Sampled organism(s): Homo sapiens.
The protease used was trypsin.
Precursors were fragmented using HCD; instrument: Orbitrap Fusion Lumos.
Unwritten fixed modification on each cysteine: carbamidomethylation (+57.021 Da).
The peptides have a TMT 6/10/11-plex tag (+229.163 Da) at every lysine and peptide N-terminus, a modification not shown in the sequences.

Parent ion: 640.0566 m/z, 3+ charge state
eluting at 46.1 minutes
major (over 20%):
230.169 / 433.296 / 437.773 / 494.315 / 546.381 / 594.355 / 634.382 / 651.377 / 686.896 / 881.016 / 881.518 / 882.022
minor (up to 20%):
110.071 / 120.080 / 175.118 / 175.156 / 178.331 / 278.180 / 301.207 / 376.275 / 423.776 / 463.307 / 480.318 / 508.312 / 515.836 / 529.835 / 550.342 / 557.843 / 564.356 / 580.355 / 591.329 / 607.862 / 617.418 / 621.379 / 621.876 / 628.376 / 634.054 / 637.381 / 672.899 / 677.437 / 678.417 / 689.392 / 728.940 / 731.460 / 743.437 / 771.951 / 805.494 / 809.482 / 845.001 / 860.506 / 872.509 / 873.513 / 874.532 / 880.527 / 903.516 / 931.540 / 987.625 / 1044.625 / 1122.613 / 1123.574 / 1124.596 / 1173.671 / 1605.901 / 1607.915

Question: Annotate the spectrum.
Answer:
* 376.275 = y1 +K
* 433.296 = y2 +G
* 546.381 = y3 +L
* 617.418 = y4 +A
* 731.460 = y5 +N
* 860.506 = y6 +E
* 931.540 = y7 +A
* 1044.625 = y8 +I
* 1173.671 = y9 +E
* 809.482 = y11^2 +SK
* 301.207 = b1 +A
* 874.532 = b4 +SKE
* 437.773 = b4^2
* 987.625 = b5 +I
* 494.315 = b5^2
* 529.835 = b6^2 +A
* 594.355 = b7^2 +E
* 651.377 = b8^2 +N
* 686.896 = b9^2 +A
* 743.437 = b10^2 +L
* 771.951 = b11^2 +G
* 634.054 = prec-18^3
* 634.382 = prec-17^3
* 230.169 = cleaved tag

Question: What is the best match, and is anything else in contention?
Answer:
* ASKEIAENALGK - confident

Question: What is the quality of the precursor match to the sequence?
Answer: The calculated m/z comes out at 640.0574, for an error of -1.2 ppm.